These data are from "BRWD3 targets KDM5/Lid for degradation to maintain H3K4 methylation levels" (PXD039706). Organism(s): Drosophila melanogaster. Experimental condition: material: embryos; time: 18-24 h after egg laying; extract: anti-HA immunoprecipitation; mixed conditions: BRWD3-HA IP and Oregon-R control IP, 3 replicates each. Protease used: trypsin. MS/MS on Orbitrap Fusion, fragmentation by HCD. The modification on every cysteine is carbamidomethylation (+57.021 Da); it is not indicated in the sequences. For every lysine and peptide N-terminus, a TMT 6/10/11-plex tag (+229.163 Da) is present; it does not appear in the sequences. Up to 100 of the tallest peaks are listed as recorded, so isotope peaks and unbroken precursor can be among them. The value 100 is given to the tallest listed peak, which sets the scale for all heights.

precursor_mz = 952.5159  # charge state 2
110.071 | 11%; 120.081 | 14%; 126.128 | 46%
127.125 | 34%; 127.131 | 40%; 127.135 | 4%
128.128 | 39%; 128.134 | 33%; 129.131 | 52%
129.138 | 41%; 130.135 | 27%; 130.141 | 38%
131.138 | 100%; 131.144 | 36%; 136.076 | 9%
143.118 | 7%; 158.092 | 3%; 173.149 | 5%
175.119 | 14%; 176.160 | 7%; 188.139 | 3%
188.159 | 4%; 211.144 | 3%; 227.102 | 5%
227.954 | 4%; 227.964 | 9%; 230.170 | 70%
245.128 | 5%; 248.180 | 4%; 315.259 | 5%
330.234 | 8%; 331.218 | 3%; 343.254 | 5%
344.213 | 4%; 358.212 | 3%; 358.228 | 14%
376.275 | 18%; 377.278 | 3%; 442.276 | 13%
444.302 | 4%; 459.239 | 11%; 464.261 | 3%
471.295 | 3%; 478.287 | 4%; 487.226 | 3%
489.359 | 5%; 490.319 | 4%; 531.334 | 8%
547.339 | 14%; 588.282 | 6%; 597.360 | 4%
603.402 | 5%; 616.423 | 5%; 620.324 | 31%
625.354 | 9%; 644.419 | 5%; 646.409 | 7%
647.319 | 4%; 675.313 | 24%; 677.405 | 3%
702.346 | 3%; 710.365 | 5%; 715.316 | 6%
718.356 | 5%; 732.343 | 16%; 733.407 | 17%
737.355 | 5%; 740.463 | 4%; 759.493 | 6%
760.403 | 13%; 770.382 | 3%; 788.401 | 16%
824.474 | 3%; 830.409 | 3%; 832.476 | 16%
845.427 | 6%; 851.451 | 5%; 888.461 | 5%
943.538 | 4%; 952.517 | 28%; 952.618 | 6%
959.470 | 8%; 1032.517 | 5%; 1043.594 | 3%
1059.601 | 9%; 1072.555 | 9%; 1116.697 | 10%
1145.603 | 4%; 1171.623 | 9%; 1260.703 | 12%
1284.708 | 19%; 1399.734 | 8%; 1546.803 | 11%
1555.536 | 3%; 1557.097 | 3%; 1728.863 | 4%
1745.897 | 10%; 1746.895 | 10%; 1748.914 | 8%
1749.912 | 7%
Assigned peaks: 175.119 is y1, 732.343 is y8, 845.427 is y9, 959.470 is y10, 1072.555 is y11, 1171.623 is y12, 1284.708 is y13, 1399.734 is y14, 1546.803 is y15, 358.228 is b1, 620.324 is b3, 733.407 is b4, 832.476 is b5, 1059.601 is b7, 158.092 is y1-NH3, 487.226 is y6-NH3, 715.316 is y8-NH3, 330.234 is a1, 952.517 is parent^2+, 120.081 is imm(F), 230.170 is tag ion, 126.128 is reporter, 127.125 is reporter, 127.131 is reporter, 127.135 is reporter, 128.128 is reporter, 128.134 is reporter, 129.131 is reporter, 129.138 is reporter, 130.135 is reporter, 130.141 is reporter, 131.138 is reporter, 131.144 is reporter
Best candidate: QFDLVINLPMSGGGAR
Assignment confidence: 0.99
PTMs: only the fixed ones
Molecular formula: C81[13C]4H139N22[15N]O24S
Theoretical neutral mass: 1903.0189 Da
Error: -0.8 ppm
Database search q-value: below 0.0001
Observed mass: 1903.017 Da
Order taken from the database: P9-A15